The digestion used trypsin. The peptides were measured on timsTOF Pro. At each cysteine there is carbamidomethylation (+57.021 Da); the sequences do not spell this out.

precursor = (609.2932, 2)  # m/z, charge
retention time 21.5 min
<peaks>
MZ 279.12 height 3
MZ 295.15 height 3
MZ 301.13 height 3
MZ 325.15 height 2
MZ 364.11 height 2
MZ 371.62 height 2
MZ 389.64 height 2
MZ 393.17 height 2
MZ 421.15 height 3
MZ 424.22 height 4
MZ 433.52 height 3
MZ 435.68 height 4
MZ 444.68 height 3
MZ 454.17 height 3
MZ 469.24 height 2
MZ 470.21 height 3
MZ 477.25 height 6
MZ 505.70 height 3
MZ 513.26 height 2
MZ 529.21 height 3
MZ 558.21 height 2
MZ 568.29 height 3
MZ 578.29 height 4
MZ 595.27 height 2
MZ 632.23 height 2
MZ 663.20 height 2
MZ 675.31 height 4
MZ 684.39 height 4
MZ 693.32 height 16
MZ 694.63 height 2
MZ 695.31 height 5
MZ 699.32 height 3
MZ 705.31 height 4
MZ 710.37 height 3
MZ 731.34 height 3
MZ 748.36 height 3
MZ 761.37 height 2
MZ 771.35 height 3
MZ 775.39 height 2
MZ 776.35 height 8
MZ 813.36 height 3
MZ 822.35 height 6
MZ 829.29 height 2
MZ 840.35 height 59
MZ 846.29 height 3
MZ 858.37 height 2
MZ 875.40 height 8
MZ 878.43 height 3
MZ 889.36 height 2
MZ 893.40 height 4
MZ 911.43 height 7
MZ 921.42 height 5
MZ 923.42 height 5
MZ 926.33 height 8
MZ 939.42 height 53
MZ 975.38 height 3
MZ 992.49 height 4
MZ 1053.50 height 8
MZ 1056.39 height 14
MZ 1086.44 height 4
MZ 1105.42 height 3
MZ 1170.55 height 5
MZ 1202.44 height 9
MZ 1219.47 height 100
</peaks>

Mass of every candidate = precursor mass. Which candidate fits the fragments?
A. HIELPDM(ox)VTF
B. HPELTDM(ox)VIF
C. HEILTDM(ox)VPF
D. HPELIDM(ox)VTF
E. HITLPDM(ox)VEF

B

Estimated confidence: high, 98%
Identified fragments: 364.11: TDM(ox) internal, 470.21: b(8) 2+, 477.25: b(4), 578.29: b(5), 675.31: b(6)-H2O, 693.32: b(6), 776.35: b(7)-CH4SO, 822.35: b(7)-H2O, 840.35: b(7), 911.43: a(8), 939.42: b(8)